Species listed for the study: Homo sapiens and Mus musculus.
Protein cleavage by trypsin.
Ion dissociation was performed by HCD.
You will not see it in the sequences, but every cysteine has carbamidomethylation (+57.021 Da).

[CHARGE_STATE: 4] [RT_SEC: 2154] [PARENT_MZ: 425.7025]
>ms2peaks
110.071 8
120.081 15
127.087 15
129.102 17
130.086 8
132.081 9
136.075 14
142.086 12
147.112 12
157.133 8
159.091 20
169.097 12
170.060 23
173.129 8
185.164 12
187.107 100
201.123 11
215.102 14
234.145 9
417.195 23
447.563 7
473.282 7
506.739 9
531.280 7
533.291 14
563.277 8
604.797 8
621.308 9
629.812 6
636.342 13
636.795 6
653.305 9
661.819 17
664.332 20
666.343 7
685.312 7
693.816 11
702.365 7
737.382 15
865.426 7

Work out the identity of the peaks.
147.112 is y(1); 702.365 is y(5); 865.426 is y(6); 506.739 is y(7)++; 563.277 is y(8)++; 636.795 is y(9)++; 693.816 is y(10)++; 215.102 is b(2); 129.102 is y(1)-H2O; 130.086 is y(1)-NH3; 531.280 is y(8)-CH4SO++; 604.797 is y(9)-CH4SO++; 661.819 is y(10)-CH4SO++; 187.107 is a(2); 110.071 is H immonium; 120.081 is F immonium; 136.075 is Y immonium

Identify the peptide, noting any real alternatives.
* DVVNM(+15.99)LM(+15.99)YHDRFK | secure

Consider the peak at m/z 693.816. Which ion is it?
m/z 693.816 is due to y(10)++, that is, the last 10 residues (NMLMYHDRFK), charge 2+.

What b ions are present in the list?
b2.

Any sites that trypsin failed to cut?
1 skipped, after R11.